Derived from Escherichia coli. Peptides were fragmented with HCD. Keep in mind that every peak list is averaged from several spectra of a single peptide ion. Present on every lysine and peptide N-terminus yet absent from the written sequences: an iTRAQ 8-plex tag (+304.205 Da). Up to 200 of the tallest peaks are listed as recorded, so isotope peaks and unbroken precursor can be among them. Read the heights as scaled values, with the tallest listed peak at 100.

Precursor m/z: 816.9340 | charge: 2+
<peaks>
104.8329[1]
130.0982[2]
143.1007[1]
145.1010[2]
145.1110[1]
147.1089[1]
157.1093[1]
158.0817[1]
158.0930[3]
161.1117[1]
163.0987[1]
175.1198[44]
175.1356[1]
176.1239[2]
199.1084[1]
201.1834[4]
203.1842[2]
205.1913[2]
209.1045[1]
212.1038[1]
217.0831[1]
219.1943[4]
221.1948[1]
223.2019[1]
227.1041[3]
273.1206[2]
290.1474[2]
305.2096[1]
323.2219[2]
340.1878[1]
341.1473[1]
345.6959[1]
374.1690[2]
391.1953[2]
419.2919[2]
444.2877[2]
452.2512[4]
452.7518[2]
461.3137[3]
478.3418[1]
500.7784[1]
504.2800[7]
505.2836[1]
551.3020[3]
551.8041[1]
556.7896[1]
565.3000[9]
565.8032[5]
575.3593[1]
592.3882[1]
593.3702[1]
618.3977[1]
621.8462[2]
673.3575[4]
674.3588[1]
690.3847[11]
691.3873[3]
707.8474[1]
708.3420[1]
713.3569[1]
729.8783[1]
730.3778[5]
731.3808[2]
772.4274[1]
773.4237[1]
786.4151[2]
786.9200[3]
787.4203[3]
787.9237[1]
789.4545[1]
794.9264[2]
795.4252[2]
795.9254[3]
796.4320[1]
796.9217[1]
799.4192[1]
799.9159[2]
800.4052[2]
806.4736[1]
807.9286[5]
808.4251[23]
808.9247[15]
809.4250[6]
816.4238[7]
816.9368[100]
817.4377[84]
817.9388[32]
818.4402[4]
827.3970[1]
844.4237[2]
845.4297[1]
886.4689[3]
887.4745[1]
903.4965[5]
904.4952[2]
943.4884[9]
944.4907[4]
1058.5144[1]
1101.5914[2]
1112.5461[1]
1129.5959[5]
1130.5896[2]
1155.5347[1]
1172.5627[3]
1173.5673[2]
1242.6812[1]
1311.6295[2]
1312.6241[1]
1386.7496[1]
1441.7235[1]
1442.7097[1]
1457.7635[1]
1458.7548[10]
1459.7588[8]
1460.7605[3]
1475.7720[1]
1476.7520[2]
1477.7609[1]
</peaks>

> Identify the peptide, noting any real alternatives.
RNDVNPEITDR
ID confidence: 99%

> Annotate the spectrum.
175.1198	y1
290.1474	y2
391.1953	y3
504.2800	y4
730.3778	y6
844.4237	y7
943.4884	y8
1058.5144	y9
1172.5627	y10
461.3137	b1
575.3593	b2
690.3847	b3
789.4545	b4
903.4965	b5
452.2512	b5++
500.7784	b6++
1129.5959	b7
565.3000	b7++
1242.6812	b8
621.8462	b8++
1458.7548	b10
729.8783	b10++
157.1093	y1-H2O
158.0930	y1-NH3
273.1206	y2-NH3
374.1690	y3-NH3
713.3569	y6-NH3
827.3970	y7-NH3
1155.5347	y10-NH3
673.3575	b3-NH3
772.4274	b4-NH3
886.4689	b5-NH3
556.7896	b7-NH3++
1441.7235	b10-NH3
1101.5914	a7
807.9286	parent-H2O++
808.4251	parent-NH3++
816.9368	parent++
199.1084	int(PE-CO)
212.1038	int(NP)
217.0831	int(TD)
227.1041	int(PE)
340.1878	int(PEI)
341.1473	int(NPE)
305.2096	cleaved tag
176.1239	y1 13C
452.7518	b5++ 13C
505.2836	y4 13C
565.8032	b7++ 13C
674.3588	b3-NH3 13C
691.3873	b3 13C
731.3808	y6 13C
773.4237	b4-NH3 13C
808.9247	parent-NH3++ 13C
809.4250	parent-NH3++ 13C2
817.4377	parent++ 13C
817.9388	parent++ 13C2
818.4402	parent++ 13C3
845.4297	y7 13C
887.4745	b5-NH3 13C
904.4952	b5 13C
944.4907	y8 13C
1130.5896	b7 13C
1173.5673	y10 13C
1442.7097	b10-NH3 13C
1459.7588	b10 13C
1460.7605	b10 13C2

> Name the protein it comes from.
Lysine--tRNA ligase (lysS, P0A8N3), residues 403 to 413 (shared; other genes: 1).

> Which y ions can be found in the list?
y1, y2, y3, y4, y6, y7, y8, y9 and y10.

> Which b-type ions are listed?
b1, b2, b3, b4, b5, b6, b7, b8 and b10.

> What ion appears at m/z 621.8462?
The peak at m/z 621.8462 belongs to b8++, i.e. the first 8 residues (RNDVNPEI), charge 2+.